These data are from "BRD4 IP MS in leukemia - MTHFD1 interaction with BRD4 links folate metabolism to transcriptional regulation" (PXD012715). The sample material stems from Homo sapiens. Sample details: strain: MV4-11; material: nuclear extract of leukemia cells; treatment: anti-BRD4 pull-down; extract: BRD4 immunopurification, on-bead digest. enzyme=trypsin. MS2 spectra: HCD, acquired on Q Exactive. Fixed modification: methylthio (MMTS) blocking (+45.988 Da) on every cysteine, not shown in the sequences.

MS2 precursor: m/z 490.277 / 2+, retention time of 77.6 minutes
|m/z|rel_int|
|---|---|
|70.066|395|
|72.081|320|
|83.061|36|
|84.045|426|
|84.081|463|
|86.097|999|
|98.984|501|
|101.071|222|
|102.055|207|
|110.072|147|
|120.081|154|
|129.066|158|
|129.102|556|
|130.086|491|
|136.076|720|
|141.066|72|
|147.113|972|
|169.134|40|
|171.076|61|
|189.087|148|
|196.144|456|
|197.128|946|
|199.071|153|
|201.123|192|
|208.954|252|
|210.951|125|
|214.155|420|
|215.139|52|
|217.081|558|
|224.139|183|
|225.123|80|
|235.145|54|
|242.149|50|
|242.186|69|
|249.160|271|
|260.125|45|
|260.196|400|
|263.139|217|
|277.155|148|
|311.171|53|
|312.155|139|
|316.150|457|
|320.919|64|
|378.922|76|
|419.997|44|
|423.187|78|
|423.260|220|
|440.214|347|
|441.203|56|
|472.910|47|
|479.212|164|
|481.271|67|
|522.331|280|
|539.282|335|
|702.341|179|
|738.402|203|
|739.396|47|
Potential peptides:
#1 QLSEVYIK (0.99)
Modifications: none | Chemical formula: C45H74N10O14 | Share of listed intensity explained: 74% | Protein match: Serine-protein kinase ATM (ATM, Q13315) | Position in protein: 2197-2204 | Taxon: Homo sapiens | Neutral mass: 978.539 Da
Explained peaks: 72.081 (imm(V)), 84.045 (imm(E-H2O)), 84.081 (imm(K-NH3)), 86.097 (imm(L/I)), 101.071 (a1+), 102.055 (imm(E)), 129.102 (y1-H2O+), 130.086 (y1-NH3+), 136.076 (imm(Y)), 147.113 (y1+), 189.087 (internal-SE-CO), 199.071 (internal-SE-H2O), 201.123 (internal-LS), 214.155 (a2+), 217.081 (internal-SE), 224.139 (b2-H2O+), 225.123 (b2-NH3+), 235.145 (internal-VY-CO), 242.149 (b2+), 242.186 (y2-H2O+), 249.160 (internal-YI-CO), 260.196 (y2+), 263.139 (internal-VY), 277.155 (internal-YI), 311.171 (b3-H2O+), 312.155 (b3-NH3+), 316.150 (internal-SEV), 423.260 (y3+), 440.214 (b4-H2O+), 479.212 (internal-SEVY), 481.271 (parent-H2O++), 522.331 (y4+), 539.282 (b5-H2O+), 702.341 (b6-H2O+), 738.402 (y6+)